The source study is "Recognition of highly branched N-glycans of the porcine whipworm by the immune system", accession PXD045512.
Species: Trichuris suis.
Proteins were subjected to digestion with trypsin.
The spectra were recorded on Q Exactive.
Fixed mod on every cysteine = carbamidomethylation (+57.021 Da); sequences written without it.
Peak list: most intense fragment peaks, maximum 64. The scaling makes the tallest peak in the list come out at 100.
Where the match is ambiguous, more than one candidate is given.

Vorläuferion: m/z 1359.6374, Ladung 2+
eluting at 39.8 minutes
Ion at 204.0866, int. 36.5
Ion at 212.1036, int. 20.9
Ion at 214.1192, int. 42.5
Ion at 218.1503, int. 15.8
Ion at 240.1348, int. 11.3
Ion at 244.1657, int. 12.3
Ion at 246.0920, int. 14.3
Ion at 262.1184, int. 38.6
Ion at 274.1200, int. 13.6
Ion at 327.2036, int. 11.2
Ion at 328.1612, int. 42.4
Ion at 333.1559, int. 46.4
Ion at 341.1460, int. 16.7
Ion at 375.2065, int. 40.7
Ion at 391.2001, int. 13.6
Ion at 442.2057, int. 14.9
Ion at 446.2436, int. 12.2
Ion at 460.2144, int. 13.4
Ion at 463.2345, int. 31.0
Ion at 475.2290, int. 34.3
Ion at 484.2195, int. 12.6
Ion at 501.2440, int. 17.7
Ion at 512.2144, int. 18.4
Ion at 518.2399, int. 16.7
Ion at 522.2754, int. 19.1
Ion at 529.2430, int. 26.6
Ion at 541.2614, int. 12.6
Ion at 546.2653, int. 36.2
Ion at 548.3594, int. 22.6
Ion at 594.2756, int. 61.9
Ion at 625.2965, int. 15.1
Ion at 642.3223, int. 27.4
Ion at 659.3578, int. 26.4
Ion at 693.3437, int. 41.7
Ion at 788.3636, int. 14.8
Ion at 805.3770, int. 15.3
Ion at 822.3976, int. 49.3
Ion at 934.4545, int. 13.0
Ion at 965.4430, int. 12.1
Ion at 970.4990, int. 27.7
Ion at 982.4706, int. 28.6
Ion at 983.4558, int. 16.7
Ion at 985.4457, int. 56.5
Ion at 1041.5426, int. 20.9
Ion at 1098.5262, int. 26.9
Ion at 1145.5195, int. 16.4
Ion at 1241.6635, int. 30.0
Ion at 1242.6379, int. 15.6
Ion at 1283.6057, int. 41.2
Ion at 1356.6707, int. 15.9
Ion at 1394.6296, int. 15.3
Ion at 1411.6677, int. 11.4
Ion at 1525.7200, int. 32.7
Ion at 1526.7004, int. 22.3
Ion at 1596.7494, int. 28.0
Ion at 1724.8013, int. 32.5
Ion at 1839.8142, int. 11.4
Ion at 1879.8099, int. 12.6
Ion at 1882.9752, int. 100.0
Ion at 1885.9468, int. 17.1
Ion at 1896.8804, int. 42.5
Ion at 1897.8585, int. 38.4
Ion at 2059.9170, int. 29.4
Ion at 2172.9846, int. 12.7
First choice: NVNFALYGDGAANQGQIYEVMNMAK, secure
Chemical formula: C118H180N32O38S2; Theoretical neutral mass: 2717.2578 Da; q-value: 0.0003; Observed mass: 2717.260 Da; Stretches of unproven order: N1-V2, Y7-G8, G10-A11, G15-Q16, N22-M23, A24-K25
What each peak is:
* 214.1192 = b2
* 218.1503 = y2
* 246.0920 = int. MN
* 262.1184 = int. NF
* 328.1612 = b3
* 333.1559 = int. NFA
* 463.2345 = y4
* 475.2290 = b4
* 529.2430 = b5-NH3
* 546.2653 = b5
* 594.2756 = y5
* 642.3223 = b6-NH3
* 659.3578 = b6
* 693.3437 = y6
* 805.3770 = b7-NH3
* 822.3976 = y7
* 985.4457 = y8
* 1098.5262 = y9
* 1283.6057 = y11
* 1394.6296 = y12-NH3
* 1411.6677 = y12
* 1525.7200 = y13
* 1596.7494 = y14
* 1724.8013 = y16
* 1839.8142 = y17
* 1879.8099 = y18-NH3
* 1896.8804 = b18
* 2059.9170 = y19
* 2172.9846 = y20